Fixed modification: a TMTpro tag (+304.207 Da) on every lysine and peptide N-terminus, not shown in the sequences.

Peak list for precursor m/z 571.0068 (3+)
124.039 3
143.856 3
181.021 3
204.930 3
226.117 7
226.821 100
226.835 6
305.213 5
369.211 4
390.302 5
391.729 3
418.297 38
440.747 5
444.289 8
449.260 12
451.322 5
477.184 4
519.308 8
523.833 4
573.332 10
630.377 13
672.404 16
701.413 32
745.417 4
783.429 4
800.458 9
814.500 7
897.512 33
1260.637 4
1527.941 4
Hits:
1) IPN[+0.9840]ALPQVEGVIR [very high]
Modifications: deamidation on N3
Monoisotopic mass: 1710.0001 Da
Precursor error: -0.9 ppm
Backbone bonds with an ion: 8 of 12
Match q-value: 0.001
Protein: Succinylglutamic semialdehyde dehydrogenase (astD, Q6MRF6)
Residues: 133-145
Protein's organism: Bdellovibrio bacteriovorus
Measured neutral mass: 1709.999 Da
Identified fragments:
226.12 → int(PQ)
305.21 → cleaved tag
390.30 → a1
391.73 → y7-H2O(2+)
418.30 → b1
440.75 → y8-NH3(2+)
444.29 → y4
449.26 → y8(2+)
573.33 → y5
630.38 → b3
672.40 → y6
701.41 → b4
783.43 → y7-NH3
800.46 → y7
814.50 → b5
897.51 → y8

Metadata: Digestion enzyme: trypsin. MS used: Orbitrap Fusion Lumos.